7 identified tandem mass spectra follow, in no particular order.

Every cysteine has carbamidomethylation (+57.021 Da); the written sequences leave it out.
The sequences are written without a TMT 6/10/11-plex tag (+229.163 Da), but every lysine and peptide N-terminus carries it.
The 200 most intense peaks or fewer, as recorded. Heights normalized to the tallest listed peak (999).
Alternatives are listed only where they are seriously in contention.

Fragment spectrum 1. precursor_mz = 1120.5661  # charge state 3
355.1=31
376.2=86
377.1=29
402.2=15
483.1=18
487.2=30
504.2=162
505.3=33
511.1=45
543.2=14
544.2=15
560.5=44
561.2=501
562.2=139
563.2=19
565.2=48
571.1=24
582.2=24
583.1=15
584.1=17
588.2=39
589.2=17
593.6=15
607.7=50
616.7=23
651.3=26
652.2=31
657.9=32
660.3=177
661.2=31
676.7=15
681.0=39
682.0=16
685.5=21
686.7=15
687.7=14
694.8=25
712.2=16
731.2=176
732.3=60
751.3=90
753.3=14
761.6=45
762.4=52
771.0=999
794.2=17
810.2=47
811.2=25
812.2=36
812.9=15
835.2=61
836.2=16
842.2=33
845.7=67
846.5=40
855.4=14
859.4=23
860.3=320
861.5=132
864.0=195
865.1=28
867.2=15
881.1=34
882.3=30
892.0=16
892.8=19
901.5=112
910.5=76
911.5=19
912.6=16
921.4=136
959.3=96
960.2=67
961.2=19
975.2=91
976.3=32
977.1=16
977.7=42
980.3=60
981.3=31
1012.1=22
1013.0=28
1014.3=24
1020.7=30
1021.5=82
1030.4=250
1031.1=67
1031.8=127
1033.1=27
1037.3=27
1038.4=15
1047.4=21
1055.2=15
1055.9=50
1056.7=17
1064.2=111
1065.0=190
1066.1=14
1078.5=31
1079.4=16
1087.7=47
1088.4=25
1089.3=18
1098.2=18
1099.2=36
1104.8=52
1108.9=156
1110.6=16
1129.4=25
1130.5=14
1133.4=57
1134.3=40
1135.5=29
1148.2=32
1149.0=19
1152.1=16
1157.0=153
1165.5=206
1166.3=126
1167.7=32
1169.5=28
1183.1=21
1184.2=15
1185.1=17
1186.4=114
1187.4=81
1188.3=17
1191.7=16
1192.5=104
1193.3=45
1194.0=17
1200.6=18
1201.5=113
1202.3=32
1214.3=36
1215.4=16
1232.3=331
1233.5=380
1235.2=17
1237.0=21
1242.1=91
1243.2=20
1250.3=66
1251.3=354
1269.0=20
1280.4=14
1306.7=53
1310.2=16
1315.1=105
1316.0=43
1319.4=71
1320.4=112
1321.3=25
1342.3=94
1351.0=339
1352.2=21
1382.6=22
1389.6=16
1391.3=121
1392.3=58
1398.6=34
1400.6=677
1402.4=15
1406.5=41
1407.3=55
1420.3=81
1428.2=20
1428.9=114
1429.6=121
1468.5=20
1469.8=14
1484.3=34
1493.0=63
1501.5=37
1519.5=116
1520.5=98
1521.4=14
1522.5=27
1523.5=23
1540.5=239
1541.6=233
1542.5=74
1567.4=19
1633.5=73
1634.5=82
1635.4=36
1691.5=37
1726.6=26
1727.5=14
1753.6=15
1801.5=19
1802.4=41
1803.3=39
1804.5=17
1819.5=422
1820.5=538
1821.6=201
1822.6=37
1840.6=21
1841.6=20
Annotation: y13^2+ (771.0); b25^2+ (1400.6); b15 iso1 (1820.5); y3 (561.2); b15 (1819.5); b24^2+ (1351.0); b9 (1232.3); y6 (860.3); y8 (1030.4); y13 (1540.5); y13 iso1 (1541.6); b20^2+ (1165.5); y15^2+ (864.0); y19^2+ (1065.0); y4 (660.3); y5 (731.2); y2 (504.2); y3 iso1 (562.2); y16^2+ (921.4); y6 iso1 (861.5); b12 (1519.5); b26^2+ (1428.9); y10 (1186.4); b21^2+ (1201.5); b15-H2O^2+ (901.5); b23^2+ (1315.1); b12 iso1 (1520.5); y7 (959.3); b6 (975.2); y1 (376.2); b13 iso1 (1634.5); y18^2+ (1021.5); y10 iso1 (1187.4); b13 (1633.5); b10 (1319.4); y7 iso1 (960.2); y14^2+ (835.2); y5 iso1 (732.3); b8 (1133.4); b11 (1406.5); b8 iso1 (1134.3); b12-H2O (1501.5); b9-H2O (1214.3); b5 (812.2); y2 iso1 (505.3); b6 iso1 (976.3); b4 (652.2); y4 iso1 (661.2); y1 iso1 (377.1); y15 (1726.6); y9 (1129.4); b9-H2O iso1 (1215.4); y15 iso1 (1727.5); y9 iso1 (1130.5)
Hits:
#1 TAYSCYGTVSSLNGEPEQGVAVEAVGQK	high
Theoretical neutral mass: 3358.6757 Da
Intensity explained: 58%
Organism: Mus musculus

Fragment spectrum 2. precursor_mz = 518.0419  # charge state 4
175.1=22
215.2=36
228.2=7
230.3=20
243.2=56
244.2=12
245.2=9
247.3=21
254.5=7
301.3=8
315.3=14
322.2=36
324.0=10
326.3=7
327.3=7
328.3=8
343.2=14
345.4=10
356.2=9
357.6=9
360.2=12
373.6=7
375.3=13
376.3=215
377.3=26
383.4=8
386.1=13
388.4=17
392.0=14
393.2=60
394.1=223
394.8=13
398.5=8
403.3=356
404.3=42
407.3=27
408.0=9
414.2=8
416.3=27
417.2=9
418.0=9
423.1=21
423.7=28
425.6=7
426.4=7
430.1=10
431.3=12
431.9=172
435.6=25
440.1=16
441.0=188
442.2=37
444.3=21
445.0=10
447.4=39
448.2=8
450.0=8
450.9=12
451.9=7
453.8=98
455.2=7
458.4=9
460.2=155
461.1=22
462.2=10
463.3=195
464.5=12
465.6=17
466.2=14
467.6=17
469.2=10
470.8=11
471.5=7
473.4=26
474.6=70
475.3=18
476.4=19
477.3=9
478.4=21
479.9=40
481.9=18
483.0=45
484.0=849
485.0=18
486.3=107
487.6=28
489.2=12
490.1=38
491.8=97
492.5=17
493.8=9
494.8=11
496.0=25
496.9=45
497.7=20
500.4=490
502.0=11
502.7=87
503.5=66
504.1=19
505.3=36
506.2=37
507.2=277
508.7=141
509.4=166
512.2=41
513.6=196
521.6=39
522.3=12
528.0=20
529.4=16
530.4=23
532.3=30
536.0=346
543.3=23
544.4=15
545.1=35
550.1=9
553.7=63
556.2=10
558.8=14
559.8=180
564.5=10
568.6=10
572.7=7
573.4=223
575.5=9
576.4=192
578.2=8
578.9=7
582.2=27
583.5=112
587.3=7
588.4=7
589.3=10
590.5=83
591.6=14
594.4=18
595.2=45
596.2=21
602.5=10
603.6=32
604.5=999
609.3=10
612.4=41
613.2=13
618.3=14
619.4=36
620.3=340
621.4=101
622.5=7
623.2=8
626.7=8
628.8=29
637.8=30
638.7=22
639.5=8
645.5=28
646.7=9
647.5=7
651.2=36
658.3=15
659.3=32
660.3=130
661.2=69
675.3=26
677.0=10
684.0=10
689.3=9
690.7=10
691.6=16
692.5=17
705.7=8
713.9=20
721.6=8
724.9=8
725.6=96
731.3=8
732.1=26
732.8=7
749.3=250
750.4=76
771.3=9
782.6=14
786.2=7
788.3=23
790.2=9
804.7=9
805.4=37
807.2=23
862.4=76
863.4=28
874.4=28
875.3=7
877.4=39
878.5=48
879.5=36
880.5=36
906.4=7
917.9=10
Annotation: b9^2+ (604.5); b11^3+ (484.0); y8^2+ or b7^2+ (500.4); b9^3+ (403.3); y9^2+ or b8^2+ (536.0); y5 (620.3); y4 (507.2); y6 (749.3); precursor-H2O^4+ (513.6); y15^3+ (576.4); b10^3+ (441.0); b13^3+ (559.8); y7^2+ (431.9); b14^3+ (583.5); y5 iso1 (621.4); b11^2+ (725.6); y7 (862.4); y6 iso1 (750.4); y3 (393.2); y2 (322.2); y7 iso1 (863.4); b3 (543.3); y1 (175.1)
Hits:
#1 LVTNRGEAHLELNAFR	high
Theoretical neutral mass: 2068.1381 Da
Intensity explained: 52%
Organism: Mus musculus

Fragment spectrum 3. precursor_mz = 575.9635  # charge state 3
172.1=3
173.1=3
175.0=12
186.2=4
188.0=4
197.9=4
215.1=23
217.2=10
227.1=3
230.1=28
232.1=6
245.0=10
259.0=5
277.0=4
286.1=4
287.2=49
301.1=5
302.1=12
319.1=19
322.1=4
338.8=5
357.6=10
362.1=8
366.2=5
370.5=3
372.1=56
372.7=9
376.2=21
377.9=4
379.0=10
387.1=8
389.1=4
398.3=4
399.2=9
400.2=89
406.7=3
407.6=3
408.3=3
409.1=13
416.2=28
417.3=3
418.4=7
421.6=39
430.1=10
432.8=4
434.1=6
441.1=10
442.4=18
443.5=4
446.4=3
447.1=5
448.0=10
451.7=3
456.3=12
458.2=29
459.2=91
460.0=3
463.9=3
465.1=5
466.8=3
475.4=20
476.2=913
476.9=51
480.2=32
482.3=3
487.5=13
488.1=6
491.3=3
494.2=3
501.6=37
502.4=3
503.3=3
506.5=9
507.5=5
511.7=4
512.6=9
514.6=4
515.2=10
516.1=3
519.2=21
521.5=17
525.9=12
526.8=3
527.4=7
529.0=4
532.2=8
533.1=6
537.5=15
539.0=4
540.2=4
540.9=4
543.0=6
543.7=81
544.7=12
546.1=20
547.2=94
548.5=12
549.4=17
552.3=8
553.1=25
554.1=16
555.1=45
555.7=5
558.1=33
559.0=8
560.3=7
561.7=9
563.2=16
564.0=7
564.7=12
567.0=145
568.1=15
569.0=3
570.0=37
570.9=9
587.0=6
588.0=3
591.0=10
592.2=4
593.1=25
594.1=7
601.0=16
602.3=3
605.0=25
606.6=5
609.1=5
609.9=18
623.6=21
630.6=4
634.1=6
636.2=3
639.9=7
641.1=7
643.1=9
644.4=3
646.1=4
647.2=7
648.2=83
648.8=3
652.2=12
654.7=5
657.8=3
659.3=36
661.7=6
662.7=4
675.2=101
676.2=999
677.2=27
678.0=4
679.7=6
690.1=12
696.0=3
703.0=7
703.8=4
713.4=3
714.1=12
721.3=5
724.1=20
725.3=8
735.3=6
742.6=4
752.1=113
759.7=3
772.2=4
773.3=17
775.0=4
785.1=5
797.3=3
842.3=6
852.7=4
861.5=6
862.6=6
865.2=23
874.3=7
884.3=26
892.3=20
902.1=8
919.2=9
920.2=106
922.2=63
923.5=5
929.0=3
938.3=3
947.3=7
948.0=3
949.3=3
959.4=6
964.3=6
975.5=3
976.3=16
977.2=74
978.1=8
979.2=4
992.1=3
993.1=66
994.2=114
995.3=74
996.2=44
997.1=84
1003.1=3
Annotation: b7^2+ (567.0); b9^2+ (659.3); y4 (480.2); y7 (884.3)
Hits:
#1 HAYLQCMLASFR	fairly high
Theoretical neutral mass: 1724.8694 Da
Intensity explained: 5%
Organism: Mus musculus

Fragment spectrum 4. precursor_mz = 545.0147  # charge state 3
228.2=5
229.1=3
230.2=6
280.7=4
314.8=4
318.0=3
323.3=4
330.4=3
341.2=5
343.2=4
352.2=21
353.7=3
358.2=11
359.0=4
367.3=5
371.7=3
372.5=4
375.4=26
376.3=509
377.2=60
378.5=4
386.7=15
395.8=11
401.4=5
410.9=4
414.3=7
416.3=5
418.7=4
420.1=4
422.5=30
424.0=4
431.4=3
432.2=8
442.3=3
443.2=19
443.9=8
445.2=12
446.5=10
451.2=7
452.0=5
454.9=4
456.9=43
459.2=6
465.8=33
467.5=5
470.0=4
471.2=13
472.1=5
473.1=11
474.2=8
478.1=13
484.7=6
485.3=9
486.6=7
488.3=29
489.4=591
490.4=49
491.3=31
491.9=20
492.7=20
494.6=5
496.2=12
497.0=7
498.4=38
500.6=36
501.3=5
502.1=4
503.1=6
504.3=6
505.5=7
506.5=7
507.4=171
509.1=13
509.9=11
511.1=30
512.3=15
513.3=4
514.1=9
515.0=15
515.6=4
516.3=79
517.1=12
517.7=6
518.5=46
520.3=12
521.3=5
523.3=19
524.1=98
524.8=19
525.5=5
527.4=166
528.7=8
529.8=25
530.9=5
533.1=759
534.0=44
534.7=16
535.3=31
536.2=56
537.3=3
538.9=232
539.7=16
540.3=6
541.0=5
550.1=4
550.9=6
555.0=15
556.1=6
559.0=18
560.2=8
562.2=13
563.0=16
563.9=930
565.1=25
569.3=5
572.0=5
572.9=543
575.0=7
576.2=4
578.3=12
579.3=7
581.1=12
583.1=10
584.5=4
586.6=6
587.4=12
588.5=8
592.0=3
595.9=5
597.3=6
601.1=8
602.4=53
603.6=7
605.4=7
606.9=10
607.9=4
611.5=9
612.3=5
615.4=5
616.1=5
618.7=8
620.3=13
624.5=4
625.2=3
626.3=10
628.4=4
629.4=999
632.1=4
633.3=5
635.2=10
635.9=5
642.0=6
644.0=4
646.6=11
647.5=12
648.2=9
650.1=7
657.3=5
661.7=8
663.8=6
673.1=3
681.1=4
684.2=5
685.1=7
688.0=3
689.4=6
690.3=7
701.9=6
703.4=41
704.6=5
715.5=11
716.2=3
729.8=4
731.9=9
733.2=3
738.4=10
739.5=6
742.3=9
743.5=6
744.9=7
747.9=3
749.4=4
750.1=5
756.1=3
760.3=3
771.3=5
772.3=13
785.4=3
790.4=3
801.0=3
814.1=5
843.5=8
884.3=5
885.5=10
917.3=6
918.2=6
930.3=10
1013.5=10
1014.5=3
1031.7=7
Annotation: b10^2+ (629.4); b9-H2O^2+ (563.9); y2 (489.4); b9^2+ (572.9); y1 (376.3); precursor-H2O^3+ (538.9); b8-H2O^2+ (507.4); b8^2+ (516.3); y1 iso1 (377.2); y3 (602.4); y2 iso1 (490.4); b7-H2O^2+ (456.9); y4 (703.4); b7^2+ (465.8); b6^2+ (422.5); y4^2+ (352.2); y3 iso1 (603.6)
Hits:
#1 SVVLNTSTLLK	high
Theoretical neutral mass: 1632.0228 Da
Intensity explained: 62%
Organism: Mus musculus

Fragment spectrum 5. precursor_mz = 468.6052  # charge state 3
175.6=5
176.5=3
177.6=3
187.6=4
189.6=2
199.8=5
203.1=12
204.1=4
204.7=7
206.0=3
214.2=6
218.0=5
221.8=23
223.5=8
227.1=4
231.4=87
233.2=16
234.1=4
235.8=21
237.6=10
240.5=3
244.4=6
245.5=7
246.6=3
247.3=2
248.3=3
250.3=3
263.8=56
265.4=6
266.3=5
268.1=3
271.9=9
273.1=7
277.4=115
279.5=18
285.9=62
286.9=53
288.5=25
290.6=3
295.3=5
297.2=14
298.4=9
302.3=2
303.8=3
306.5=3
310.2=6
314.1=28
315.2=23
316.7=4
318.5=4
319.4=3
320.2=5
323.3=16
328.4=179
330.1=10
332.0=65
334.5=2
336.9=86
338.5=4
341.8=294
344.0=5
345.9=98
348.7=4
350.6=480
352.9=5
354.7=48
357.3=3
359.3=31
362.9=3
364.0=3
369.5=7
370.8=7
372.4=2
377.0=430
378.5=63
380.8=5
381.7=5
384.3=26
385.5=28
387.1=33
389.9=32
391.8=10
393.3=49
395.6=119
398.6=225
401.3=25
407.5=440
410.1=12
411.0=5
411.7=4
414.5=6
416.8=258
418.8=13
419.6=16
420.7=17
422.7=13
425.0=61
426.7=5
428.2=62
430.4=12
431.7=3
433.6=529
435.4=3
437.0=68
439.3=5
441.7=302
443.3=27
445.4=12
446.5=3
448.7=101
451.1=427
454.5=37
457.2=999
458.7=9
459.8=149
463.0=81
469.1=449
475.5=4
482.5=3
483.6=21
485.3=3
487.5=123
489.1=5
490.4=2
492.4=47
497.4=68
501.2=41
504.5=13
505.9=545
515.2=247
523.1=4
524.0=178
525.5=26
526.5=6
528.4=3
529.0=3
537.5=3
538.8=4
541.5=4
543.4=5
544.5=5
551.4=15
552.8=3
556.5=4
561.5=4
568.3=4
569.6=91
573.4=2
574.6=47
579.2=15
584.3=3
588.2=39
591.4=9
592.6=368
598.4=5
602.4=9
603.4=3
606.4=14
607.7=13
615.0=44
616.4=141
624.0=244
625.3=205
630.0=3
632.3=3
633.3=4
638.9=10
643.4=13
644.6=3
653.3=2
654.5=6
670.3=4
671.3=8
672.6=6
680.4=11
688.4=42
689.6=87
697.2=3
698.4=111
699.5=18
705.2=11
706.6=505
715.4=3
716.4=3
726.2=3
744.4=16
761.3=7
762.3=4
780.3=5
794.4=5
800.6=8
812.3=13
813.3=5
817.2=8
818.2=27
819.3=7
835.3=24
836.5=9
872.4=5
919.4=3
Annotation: b2 (457.2); b8-H2O^2+ (505.9); y2 (433.6); b4^2+ (350.6); b5^2+ (407.5); b6^2+ (451.1); b6-H2O^2+ (441.7); b8^2+ (515.2); precursor-H2O^3+ (463.0); y1-NH3 (359.3)
Hits:
#1 LNQNNSAGK	fairly high
Theoretical neutral mass: 1402.7934 Da
Intensity explained: 37%
Organism: Mus musculus

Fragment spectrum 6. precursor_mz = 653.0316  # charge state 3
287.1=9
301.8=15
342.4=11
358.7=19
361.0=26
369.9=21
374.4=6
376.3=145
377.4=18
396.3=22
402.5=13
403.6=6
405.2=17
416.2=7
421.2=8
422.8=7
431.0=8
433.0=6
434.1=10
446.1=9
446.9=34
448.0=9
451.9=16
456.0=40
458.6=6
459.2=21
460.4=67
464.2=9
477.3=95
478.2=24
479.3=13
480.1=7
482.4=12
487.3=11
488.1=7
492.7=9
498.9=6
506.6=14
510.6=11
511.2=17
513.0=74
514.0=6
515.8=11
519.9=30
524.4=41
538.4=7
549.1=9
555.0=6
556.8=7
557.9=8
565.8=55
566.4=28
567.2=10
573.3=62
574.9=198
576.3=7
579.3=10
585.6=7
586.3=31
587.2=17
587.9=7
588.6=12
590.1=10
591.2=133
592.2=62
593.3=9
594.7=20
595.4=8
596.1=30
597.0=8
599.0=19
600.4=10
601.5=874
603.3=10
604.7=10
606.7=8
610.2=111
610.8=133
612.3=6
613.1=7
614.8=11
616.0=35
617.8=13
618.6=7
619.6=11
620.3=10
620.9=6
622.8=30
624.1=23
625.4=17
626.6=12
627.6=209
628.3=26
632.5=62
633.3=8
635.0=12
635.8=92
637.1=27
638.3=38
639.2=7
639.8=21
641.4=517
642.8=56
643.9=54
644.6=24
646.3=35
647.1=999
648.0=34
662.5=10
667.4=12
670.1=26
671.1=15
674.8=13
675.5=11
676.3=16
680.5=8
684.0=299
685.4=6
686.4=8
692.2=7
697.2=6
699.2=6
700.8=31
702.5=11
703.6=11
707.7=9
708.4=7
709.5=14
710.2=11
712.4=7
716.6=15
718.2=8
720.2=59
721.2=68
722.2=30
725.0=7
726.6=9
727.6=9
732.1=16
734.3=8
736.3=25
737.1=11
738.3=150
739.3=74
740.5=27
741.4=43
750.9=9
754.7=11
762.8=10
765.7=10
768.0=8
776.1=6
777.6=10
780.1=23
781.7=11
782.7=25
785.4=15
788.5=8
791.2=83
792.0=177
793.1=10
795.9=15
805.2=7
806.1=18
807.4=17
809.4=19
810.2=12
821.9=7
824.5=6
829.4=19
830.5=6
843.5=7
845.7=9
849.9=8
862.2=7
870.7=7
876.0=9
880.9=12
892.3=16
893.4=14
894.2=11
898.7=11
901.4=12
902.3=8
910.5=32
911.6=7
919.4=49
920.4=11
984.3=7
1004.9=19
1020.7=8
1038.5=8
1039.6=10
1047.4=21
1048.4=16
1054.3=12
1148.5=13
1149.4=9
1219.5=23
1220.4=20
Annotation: precursor-H2O^3+ (647.1); b9-H2O^2+ (601.5); b10^2+ (684.0); b8^2+ (574.9); y4 (738.3); y1 (376.3); b9^2+ (610.8); y3 (591.2); y2 (477.3); y4 iso1 (739.3); y3-H2O (573.3); y3 iso1 (592.2); b6 (919.4); y6 (910.5); y7^2+ (519.9); b9 (1219.5); b7 (1047.4); y2-H2O (459.2); b9 iso1 (1220.4); y1 iso1 (377.4); b7 iso1 (1048.4); b6 iso1 (920.4); y6 iso1 (911.6)
Hits:
#1 TFVDNIQTAFNTK	high
Theoretical neutral mass: 1956.0722 Da
Intensity explained: 47%
Organism: Mus musculus

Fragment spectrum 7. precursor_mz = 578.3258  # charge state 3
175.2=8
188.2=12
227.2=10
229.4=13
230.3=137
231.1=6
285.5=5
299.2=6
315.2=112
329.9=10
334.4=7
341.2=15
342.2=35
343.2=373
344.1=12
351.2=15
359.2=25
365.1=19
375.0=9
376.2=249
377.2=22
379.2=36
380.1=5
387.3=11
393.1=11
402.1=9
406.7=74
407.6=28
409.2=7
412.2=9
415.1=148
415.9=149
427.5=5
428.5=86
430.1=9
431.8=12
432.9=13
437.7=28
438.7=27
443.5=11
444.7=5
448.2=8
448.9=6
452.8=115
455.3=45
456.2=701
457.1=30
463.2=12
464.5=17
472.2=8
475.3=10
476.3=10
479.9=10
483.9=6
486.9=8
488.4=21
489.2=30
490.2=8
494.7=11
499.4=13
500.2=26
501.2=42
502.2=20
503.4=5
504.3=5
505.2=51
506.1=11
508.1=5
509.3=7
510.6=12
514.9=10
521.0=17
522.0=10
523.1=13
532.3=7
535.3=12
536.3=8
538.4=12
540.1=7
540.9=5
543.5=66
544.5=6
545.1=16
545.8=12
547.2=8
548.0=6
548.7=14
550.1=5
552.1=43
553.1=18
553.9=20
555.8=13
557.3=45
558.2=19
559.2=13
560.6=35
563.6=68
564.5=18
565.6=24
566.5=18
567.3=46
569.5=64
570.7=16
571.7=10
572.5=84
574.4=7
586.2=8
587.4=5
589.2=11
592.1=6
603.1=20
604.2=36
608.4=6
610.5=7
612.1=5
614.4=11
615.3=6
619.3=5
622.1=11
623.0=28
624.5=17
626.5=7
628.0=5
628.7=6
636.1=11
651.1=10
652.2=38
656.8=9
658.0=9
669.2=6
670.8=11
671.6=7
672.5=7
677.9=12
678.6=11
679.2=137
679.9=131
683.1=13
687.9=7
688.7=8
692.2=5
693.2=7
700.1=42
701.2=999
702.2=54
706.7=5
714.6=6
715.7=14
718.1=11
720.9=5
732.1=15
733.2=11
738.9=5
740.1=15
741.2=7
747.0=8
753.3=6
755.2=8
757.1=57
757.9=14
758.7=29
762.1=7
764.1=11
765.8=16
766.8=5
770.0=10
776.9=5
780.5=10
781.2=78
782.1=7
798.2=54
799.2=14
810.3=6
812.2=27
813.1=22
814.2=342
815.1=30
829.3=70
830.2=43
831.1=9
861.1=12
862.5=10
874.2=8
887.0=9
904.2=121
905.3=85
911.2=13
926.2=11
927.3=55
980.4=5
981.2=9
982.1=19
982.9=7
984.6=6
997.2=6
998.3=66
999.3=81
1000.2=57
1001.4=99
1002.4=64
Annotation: y1 (376.2); y5^2+ (415.1); b10^2+ (679.2); b6 (904.2); b6^2+ (452.8); b7 (1001.4); b6 iso1 (905.3); precursor-H2O^3+ (572.5); y5 (829.3); b7 iso1 (1002.4); b5 (757.1); y5 iso1 (830.2); b7^2+ (501.2); b5^2+ (379.2); y2 (489.2); b3 (500.2); y1-NH3 (359.2); y1 iso1 (377.2); y2 iso1 (490.2)
Hits:
#1 NGVQEFPENIK	fairly high
Theoretical neutral mass: 1731.9561 Da
Intensity explained: 20%
Organism: Mus musculus

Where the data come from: The specimen is from Mus musculus. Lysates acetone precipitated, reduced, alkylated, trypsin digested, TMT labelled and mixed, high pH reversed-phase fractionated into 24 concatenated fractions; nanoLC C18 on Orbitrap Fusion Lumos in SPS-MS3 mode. Digest: trypsin. Frag. method: CID. Low-resolution MS/MS; allow 0.5 m/z on fragment masses.